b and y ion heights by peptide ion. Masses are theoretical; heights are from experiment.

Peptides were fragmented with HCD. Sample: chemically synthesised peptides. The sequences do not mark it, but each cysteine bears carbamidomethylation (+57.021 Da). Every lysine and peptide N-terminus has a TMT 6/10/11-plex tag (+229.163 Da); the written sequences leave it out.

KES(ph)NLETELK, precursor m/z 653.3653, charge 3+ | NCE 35
294.218 / 9 (b1²⁺)
358.739 / 21 (b2²⁺)
360.229 / 1 (y4²⁺)
376.276 / 100 (y1)
489.360 / 39 (y2)
499.260 / 4 (b4²⁺)
555.802 / 10 (b5²⁺)
587.428 / 3 (b1)
618.402 / 24 (y3)
719.450 / 41 (y4)
735.368 / 4 (b8²⁺)
848.493 / 20 (y5)
961.577 / 6 (y6)
1075.620 / 16 (y7)

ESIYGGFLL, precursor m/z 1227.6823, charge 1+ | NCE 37
245.186 / 1 (y2)
359.213 / 42 (b1)
446.245 / 100 (b2)
559.329 / 56 (b3)
722.392 / 31 (b4)
779.414 / 27 (b5)
836.435 / 49 (b6)
983.504 / 24 (b7)
1096.588 / 6 (b8)

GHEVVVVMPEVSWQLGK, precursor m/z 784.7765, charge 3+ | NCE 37
277.150 / 13 (b3²⁺)
287.192 / 1 (b1)
326.684 / 51 (b4²⁺)
376.219 / 100 (b5²⁺)
376.276 / 20 (y1)
424.251 / 7 (b2)
425.753 / 65 (b6²⁺)
433.297 / 81 (y2)
475.287 / 21 (b7²⁺)
540.807 / 3 (b8²⁺)
546.381 / 56 (y3)
553.293 / 22 (b3)
636.861 / 1 (y9²⁺)
652.362 / 33 (b4)
653.855 / 2 (b10²⁺)
674.440 / 30 (y4)
751.430 / 44 (b5)
850.498 / 46 (b6)
860.519 / 15 (y5)
947.551 / 19 (y6)
949.567 / 44 (b7)
1046.620 / 5 (y7)
1080.607 / 24 (b8)
1175.662 / 2 (y8)
1272.715 / 15 (y9)
1306.703 / 2 (b10)
1403.755 / 2 (y10)
1405.771 / 1 (b11)

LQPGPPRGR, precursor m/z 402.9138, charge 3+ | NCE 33
175.119 / 28 (y1)
232.140 / 6 (y2)
291.677 / 12 (y5²⁺)
320.188 / 5 (y6²⁺)
343.254 / 28 (b1)
368.714 / 40 (y7²⁺)
388.242 / 5 (y3)
432.744 / 12 (y8²⁺)
471.313 / 100 (b2)
485.294 / 10 (y4)
516.811 / 6 (b8²⁺)
582.347 / 10 (y5)
625.387 / 42 (b4)
639.369 / 7 (y6)
736.421 / 15 (y7)

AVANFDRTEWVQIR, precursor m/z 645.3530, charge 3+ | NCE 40
175.119 / 100 (y1)
288.203 / 12 (y2)
301.207 / 30 (b1)
400.276 / 34 (b2)
416.262 / 13 (y3)
471.313 / 27 (b3)
502.280 / 5 (b7²⁺)
515.330 / 17 (y4)
544.304 / 30 (y8²⁺)
585.356 / 36 (b4)
617.325 / 44 (b9²⁺)
701.409 / 35 (y5)
710.365 / 29 (b10²⁺)
732.424 / 7 (b5)
759.899 / 12 (b11²⁺)
767.892 / 7 (y12²⁺)
817.426 / 3 (y13²⁺)
823.928 / 11 (b12²⁺)
830.452 / 23 (y6)
847.451 / 20 (b6)
880.470 / 7 (b13²⁺)
931.500 / 23 (y7)
1087.601 / 6 (y8)
1233.642 / 4 (b9)

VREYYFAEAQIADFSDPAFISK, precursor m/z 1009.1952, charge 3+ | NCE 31
376.276 / 9 (y1)
446.279 / 12 (y6²⁺)
463.308 / 36 (y2)
576.392 / 25 (y3)
579.811 / 4 (b7²⁺)
644.332 / 17 (b8²⁺)
679.851 / 20 (b9²⁺)
723.460 / 20 (y4)
743.880 / 100 (b10²⁺)
794.497 / 9 (y5)
800.422 / 48 (b11²⁺)
835.941 / 25 (b12²⁺)
891.550 / 93 (y6)
893.454 / 87 (b13²⁺)
966.988 / 18 (b14²⁺)
1006.577 / 18 (y7)
1010.504 / 13 (b15²⁺)
1068.018 / 86 (b16²⁺)
1093.609 / 25 (y8)
1152.063 / 12 (b18²⁺)
1225.597 / 5 (b19²⁺)
1240.677 / 9 (y9)
1282.139 / 4 (b20²⁺)
1287.657 / 4 (b8)
1355.704 / 16 (y10)
1358.694 / 10 (b9)
1426.742 / 18 (y11)
1486.753 / 8 (b10)

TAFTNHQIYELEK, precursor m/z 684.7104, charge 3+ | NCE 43
331.218 / 16 (b1)
376.276 / 53 (y1)
402.255 / 31 (b2)
451.240 / 60 (b6²⁺)
505.318 / 38 (y2)
515.269 / 39 (b7²⁺)
549.323 / 37 (b3)
571.811 / 4 (b8²⁺)
618.402 / 32 (y3)
650.371 / 34 (b4)
747.445 / 21 (y4)
764.414 / 100 (b5)
901.473 / 11 (b6)
910.508 / 28 (y5)
1023.592 / 11 (y6)
1029.531 / 1 (b7)
1151.651 / 2 (y7)